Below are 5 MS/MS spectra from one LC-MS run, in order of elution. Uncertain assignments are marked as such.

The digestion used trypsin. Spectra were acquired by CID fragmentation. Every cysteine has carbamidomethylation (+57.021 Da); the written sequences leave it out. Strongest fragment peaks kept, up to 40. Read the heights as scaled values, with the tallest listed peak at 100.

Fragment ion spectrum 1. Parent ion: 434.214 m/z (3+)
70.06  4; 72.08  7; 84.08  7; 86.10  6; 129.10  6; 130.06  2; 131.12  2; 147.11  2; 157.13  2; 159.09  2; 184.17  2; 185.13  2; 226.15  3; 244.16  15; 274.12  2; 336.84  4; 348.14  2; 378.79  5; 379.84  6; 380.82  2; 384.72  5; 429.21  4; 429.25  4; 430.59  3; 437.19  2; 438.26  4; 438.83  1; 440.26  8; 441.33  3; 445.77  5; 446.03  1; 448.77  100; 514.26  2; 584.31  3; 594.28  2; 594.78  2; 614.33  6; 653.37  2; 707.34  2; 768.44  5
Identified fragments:
  72.08 immonium V
  84.08 immonium K-NH3
  86.10 immonium L/I
  129.10 y1-H2O
  584.31 y5
  274.12 b2
  514.26 y10(2+)
  594.78 y11(2+)+i
  147.11 y1
  594.28 y11(2+)
Top candidate: LCADASVVNSHK
Conf.: 0.90
Elemental formula: C53H89N17O19S
Intensity explained: 16%
Order not shown by the fragments: A3-V7, V8-H11

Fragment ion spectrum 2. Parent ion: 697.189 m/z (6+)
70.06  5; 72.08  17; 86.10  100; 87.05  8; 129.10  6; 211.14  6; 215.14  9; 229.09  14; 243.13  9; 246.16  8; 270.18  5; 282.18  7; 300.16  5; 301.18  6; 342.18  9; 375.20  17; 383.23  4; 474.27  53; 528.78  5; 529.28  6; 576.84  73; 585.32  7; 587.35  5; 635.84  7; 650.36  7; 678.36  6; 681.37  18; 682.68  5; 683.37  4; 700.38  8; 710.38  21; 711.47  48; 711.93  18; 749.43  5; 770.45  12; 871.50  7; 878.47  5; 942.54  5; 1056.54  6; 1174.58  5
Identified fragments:
  86.10 immonium L/I
  474.27 y4
  375.20 y3
  72.08 immonium V
  229.09 int GGN
  243.13 int EI
  215.14 int IT
  87.05 immonium N
  246.16 y2
  585.32 b10(2+)
  635.84 b11(2+)
  529.28 b9(2+)+i
  1056.54 b9
  300.16 int EAV
  528.78 b9(2+)
  587.35 y5
  70.06 immonium P
Top candidate: IKYTHNEAVITQAEVEEVHQFTPFHEITGGNAIVEAR
Conf.: 0.60

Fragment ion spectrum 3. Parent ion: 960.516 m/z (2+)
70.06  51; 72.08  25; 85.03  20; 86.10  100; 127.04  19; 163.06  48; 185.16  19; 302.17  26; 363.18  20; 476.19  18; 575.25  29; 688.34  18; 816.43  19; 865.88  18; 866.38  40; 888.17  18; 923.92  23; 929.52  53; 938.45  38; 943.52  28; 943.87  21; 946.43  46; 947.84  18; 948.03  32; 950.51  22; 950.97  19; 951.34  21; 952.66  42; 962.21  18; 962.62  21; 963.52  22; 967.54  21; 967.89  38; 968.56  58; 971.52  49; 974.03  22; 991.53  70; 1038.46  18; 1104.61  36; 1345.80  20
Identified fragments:
  86.10 immonium L/I
  991.53 y8
  929.52 b8
  70.06 immonium P
  1104.61 y9
  575.25 b5
  72.08 immonium V
  1345.80 y11
  816.43 b7
  476.19 b4
  688.34 b6
Top candidate: TCDVVLKLPELTVYNR
Conf.: 0.90
Elemental formula: C85H142N22O26S
Intensity explained: 35%
Order not shown by the fragments: T1-V4, P9-R16

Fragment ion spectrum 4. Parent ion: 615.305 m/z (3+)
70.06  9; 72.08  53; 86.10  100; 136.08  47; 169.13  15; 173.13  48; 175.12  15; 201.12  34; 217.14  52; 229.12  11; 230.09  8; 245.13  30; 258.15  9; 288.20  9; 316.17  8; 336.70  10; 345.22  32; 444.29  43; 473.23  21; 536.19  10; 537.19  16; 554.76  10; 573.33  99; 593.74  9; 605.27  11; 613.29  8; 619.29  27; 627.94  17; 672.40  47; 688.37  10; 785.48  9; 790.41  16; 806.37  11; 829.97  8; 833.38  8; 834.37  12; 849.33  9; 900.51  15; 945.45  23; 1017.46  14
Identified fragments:
  86.10 immonium L/I
  72.08 immonium V
  173.13 a2
  136.08 immonium Y
  201.12 b2
  945.45 y8
  473.23 y8(2+)
  605.27 b6-H2O
  688.37 y6
  554.76 y9(2+)
  70.06 immonium P
  258.15 b3
Top candidate: SIGMAYIYPCPVDVMK
Conf.: 0.90
Elemental formula: C83H130N18O23S3
Intensity explained: 40%
Order not shown by the fragments: S1-I2, M4-I7, P9-C10, P11-K16

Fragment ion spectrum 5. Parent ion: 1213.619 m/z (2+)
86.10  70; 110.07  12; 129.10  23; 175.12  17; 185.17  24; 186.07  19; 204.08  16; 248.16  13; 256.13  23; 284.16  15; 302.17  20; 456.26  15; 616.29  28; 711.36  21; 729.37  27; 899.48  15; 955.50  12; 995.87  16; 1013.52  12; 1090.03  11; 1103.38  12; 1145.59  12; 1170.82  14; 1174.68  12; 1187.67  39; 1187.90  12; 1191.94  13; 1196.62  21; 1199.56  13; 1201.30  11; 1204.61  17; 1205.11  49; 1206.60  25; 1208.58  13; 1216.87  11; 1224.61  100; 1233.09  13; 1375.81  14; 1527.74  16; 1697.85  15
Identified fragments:
  86.10 immonium L/I
  1205.11 parent-NH3(2+)
  616.29 b5
  729.37 b6
  129.10 y1-H2O
  711.36 b6-H2O
  1204.61 parent-H2O(2+)
  1527.74 y14
  1697.85 y16
  456.26 y4
  899.48 b8
  248.16 y2
  110.07 immonium H
  1013.52 b9
  955.50 y18(2+)
  1090.03 b20(2+)
Top candidate: HMTFVIGINTNMIQAGLEAHTK
Conf.: 0.90
Elemental formula: C106H172N30O31S2
Intensity explained: 42%
Order not shown by the fragments: H1-F4, G7-I8, T10-E18, A19-H20, T21-K22